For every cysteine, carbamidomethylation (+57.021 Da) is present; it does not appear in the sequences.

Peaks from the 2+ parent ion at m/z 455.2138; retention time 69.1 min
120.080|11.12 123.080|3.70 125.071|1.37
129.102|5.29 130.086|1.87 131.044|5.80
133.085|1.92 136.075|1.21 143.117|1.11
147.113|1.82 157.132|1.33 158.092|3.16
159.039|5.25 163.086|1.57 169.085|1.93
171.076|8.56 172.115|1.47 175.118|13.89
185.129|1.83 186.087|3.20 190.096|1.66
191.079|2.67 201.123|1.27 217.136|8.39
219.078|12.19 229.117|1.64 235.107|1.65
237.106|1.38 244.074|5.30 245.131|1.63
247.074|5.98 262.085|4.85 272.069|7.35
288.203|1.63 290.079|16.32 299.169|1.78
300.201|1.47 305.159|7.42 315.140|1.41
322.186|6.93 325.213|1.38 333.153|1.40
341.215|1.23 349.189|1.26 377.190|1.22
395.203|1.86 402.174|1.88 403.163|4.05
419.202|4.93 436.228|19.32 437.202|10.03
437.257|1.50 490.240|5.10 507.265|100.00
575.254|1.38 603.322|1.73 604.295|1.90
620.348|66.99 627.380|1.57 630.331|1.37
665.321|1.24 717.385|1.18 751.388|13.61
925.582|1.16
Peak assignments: y1 +R = 175.12, y2 +F = 322.19, y3 +N = 436.23, y4 +A = 507.27, y5 +L = 620.35, y6 +M = 751.39, b1 +[+43.0058]-D = 159.04, b2 +M = 290.08, b3 +L = 403.16, y1-17 = 158.09, y2-17 = 305.16, y3-17 = 419.20, y4-17 = 490.24, y5-17 = 603.32, b2-18 = 272.07, a1 = 131.04, a2 = 262.09, internal LA-28 = 157.13, internal LA = 185.13, internal AN = 186.09, internal ML-28 = 217.14, internal ML = 245.13, internal LAN = 299.17, internal ANF = 333.15, immonium F = 120.08
Assignment: [+43.0058]-DMLANFR, 99%
Formula: C38H60N12O12S; Monoisotopic mass: 908.4174 Da; Cleavages seen: 6 of 6; Organism: Homo sapiens; Measured neutral mass: 908.413 Da; Residues the ladder does not order: none

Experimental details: Derived from Homo sapiens. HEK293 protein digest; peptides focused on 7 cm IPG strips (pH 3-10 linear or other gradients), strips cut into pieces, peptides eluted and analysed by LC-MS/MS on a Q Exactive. Recorded for this sample: run type: fraction series; strain: HEK293; material: cells; dose: 1 mg peptide; fraction: 01. Proteolysis was carried out with trypsin. Fragmented by HCD.